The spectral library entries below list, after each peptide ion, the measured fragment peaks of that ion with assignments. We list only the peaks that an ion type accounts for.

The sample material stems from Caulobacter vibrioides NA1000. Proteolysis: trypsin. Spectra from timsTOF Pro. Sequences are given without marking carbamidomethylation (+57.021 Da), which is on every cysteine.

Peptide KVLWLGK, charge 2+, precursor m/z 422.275
715.444 = 90 y6
640.413 = 8 b5
616.380 = 100 y5
503.300 = 75 y4
413.764 = 9 prec-NH3²⁺
357.192 = 12 internal WLG
324.229 = 9 b3-NH3
317.214 = 77 y3
313.262 = 7 a3
300.174 = 33 y5-NH3²⁺
228.172 = 8 b2
200.175 = 6 a2
ID confidence: confident

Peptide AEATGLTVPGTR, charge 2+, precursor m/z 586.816
972.554 = 11 y10
901.515 = 24 y9
800.462 = 44 y8
782.464 = 6 y8-H2O
743.440 = 8 y7
725.386 = 5 b8-H2O
630.358 = 100 y6
529.306 = 6 y5
525.274 = 7 b6-H2O
477.772 = 5 y10-H2O²⁺
430.239 = 36 y4
413.216 = 6 y4-NH3
373.170 = 5 b4
ID confidence: confident

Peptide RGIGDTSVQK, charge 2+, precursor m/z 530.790
1060.573 = 100 prec
914.472 = 7 b9
886.472 = 2 y9-H2O
786.411 = 14 b8
768.405 = 5 b8-H2O
758.416 = 12 a8
687.345 = 10 b7
669.332 = 5 b7-H2O
600.307 = 1 b6
562.319 = 3 y5
522.278 = 4 prec-NH3²⁺
499.265 = 3 b5
258.143 = 4 y2-NH3
257.162 = 1 y2-H2O
ID confidence: confident